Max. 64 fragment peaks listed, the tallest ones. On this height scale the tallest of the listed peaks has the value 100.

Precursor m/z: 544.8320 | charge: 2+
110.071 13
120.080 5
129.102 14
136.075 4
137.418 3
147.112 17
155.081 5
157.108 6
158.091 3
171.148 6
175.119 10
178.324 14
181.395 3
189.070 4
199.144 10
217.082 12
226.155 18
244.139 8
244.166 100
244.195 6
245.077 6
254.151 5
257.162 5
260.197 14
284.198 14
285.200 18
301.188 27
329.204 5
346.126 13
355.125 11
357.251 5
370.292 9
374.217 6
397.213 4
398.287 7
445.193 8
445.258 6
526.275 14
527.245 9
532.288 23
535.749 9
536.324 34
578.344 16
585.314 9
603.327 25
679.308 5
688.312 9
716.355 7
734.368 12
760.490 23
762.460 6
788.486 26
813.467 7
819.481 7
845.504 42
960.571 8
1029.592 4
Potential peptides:
- RIGPPGPLGPK | 0.99
Modifications: none | Calculated monoisotopic mass: 1087.6502 Da | Share of listed intensity explained: 46% | Bond coverage: 6 of 10 | Precursor neutral mass: 1087.649 Da | Residues the ladder does not order: R1-I2, P4-G6, P7-L8
Assignments:
110.071 13 ?
120.080 5 ?
129.102 14 y1-H2O
136.075 4 ?
137.418 3 ?
147.112 17 y1
155.081 5 ?
157.108 6 ?
158.091 3 ?
171.148 6 ?
175.119 10 ?
178.324 14 ?
181.395 3 ?
189.070 4 ?
199.144 10 ?
217.082 12 ?
226.155 18 y2-H2O
244.139 8 ?
244.166 100 y2
244.195 6 ?
245.077 6 ?
254.151 5 ?
257.162 5 ?
260.197 14 ?
284.198 14 ?
285.200 18 ?
301.188 27 y3
329.204 5 ?
346.126 13 ?
355.125 11 ?
357.251 5 ?
370.292 9 ?
374.217 6 ?
397.213 4 ?
398.287 7 ?
445.193 8 ?
445.258 6 ?
526.275 14 ?
527.245 9 ?
532.288 23 ?
535.749 9 ?
536.324 34 prec-NH3²⁺
578.344 16 b6
585.314 9 ?
603.327 25 ?
679.308 5 ?
688.312 9 ?
716.355 7 ?
734.368 12 ?
760.490 23 a8
762.460 6 y8
788.486 26 b8
813.467 7 ?
819.481 7 y9
845.504 42 b9
960.571 8 ?
1029.592 4 ?

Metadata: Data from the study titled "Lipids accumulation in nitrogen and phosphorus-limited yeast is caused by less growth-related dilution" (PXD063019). The study's record names Yarrowia lipolytica and Rhodotorula toruloides. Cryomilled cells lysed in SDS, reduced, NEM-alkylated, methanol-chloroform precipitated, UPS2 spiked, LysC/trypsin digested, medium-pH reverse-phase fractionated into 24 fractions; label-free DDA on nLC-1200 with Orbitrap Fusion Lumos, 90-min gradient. Conditions of this sample: strain: IFO0880; material: cells; method: label-free data-dependent acquisition, Orbitrap Fusion Lumos. The sample was digested using trypsin. For these spectra the fragmentation method was HCD.